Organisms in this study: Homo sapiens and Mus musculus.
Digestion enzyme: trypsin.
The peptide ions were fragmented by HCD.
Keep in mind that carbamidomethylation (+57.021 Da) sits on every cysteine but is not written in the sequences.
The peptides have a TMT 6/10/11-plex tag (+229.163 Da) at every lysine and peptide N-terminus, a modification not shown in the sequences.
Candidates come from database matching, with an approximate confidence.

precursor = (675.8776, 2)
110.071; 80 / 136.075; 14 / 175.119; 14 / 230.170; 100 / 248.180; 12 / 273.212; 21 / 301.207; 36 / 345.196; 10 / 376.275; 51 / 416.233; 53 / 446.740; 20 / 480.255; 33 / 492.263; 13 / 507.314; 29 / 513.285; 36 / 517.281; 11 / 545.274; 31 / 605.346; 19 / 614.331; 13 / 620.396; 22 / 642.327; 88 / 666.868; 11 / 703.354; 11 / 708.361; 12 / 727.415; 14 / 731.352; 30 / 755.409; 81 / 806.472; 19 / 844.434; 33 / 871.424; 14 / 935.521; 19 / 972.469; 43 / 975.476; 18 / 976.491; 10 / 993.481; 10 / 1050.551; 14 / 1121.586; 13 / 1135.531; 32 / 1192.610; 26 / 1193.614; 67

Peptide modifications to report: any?
No modifications to list.

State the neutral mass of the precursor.
Subtract 1.00728 from the m/z and multiply the result by 2: 1349.741 Da.

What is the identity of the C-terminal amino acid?
K, that is, lysine.

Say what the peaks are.
y1 +K: 376.275
y2 +M: 507.314
y3 +L: 620.396
y4 +W: 806.472
y5 +E: 935.521
y6 +D: 1050.551
b1 +A: 301.207
b2 +D: 416.233
b3 +E: 545.274
b4 +W: 731.352
b5 +L: 844.434
b6 +M: 975.476
a1: 273.212
a3: 517.281
a4: 703.354
p-H2O++: 666.868
intact tag: 230.170

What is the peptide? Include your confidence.
1) ADEWLMK - 0.99